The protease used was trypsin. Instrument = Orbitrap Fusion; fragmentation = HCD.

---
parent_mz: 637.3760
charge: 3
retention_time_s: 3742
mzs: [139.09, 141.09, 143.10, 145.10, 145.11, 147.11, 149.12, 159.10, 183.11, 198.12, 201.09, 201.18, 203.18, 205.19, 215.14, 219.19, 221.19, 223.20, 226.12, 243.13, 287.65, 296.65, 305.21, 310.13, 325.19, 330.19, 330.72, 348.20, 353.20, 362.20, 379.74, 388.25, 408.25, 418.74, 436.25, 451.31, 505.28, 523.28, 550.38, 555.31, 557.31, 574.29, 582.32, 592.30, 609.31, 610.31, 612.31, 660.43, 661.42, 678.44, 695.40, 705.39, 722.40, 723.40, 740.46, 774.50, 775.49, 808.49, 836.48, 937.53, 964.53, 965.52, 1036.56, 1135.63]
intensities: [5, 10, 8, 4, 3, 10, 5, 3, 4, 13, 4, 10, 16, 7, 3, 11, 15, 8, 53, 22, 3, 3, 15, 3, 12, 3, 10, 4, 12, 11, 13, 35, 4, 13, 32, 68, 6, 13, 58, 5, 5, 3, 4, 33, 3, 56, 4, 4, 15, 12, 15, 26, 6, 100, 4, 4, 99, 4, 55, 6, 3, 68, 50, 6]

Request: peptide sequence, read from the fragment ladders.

The precursor ion (m/z 637.3760, charge 3+) has a neutral mass of 1909.106 Da.

The y ladder begins at 19.018 (water plus a proton) and is read from the C-terminus:
y1 451.31: +432.29 = K(+304.21)
y2 550.38: +99.07 = V
y3 678.44: +128.06 = Q
y4 775.49: +97.05 = P
Remaining mass between the last y ion and MH+: 1134.62 = an open gap

With a proton (1.007) as the starting point, the b ladder from the N-terminus reads:
b1 436.25: +435.24 = M with the terminal +304.21
b2 523.28: +87.03 = S
b3 610.31: +87.03 = S
b4 723.40: +113.09 = L/I
b5 836.48: +113.08 = L/I
b6 965.52: +129.04 = E
b7 1036.56: +71.04 = A
b8 1135.63: +99.07 = V

The matching sequence is (itraq8)-MSSILEAVPQVK(itraq8), which has a calculated mass of 1909.117 Da. The mass differences alone cannot distinguish L from I.

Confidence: confident
Peaks accounted for: 198.12 = internal PQ-CO, 201.09 = internal EA, 215.14 = internal LE-CO, 226.12 = internal PQ, 243.13 = internal LE, 325.19 = internal VPQ, 379.74 = y4-NH3 2+, 388.25 = y4 2+, 408.25 = a1, 436.25 = b1, 451.31 = y1, 505.28 = b2-H2O, 523.28 = b2, 550.38 = y2, 582.32 = a3, 592.30 = b3-H2O, 610.31 = b3, 660.43 = y3-H2O, 661.42 = y3-NH3, 678.44 = y3, 695.40 = a4, 705.39 = b4-H2O, 723.40 = b4, 775.49 = y4, 808.49 = a5, 836.48 = b5, 937.53 = a6, 965.52 = b6, 1036.56 = b7, 1135.63 = b8